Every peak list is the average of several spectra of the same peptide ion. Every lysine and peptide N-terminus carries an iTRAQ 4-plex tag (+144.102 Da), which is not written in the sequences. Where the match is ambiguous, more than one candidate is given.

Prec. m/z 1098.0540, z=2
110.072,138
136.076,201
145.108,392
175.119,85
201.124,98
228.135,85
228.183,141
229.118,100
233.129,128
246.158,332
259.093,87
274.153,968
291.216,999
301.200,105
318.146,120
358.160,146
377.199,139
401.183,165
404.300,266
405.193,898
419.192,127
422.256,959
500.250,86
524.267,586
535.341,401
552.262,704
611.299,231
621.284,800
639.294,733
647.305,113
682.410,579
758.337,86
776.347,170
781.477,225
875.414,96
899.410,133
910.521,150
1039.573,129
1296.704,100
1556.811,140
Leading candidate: EMFSPYGTVEEVFIMK
P(correct): 99%
Molecular formula: C96[13C]6H155N19[15N]2O28S2
Matched intensity: 87%
Order taken from the database: P5-Y6, G7-V9
Peak labels:
* 136.076 = immonium Y
* 145.108 = whole tag
* 201.124 = int(TV)
* 229.118 = int(VE)
* 246.158 = a1
* 259.093 = int(EE)
* 274.153 = b1
* 291.216 = y1
* 318.146 = int(PYG)
* 358.160 = int(VEE)
* 377.199 = a2
* 405.193 = b2
* 419.192 = int(PYGT)
* 422.256 = y2
* 524.267 = a3
* 535.341 = y3
* 552.262 = b3
* 611.299 = a4
* 621.284 = b4-H2O
* 639.294 = b4
* 647.305 = int(PYGTVE)
* 682.410 = y4
* 781.477 = y5
* 899.410 = b6
* 910.521 = y6
* 1039.573 = y7
* 1296.704 = y10
* 1556.811 = y12

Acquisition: The sample was taken from Plasmodium falciparum. Ion dissociation was performed by HCD.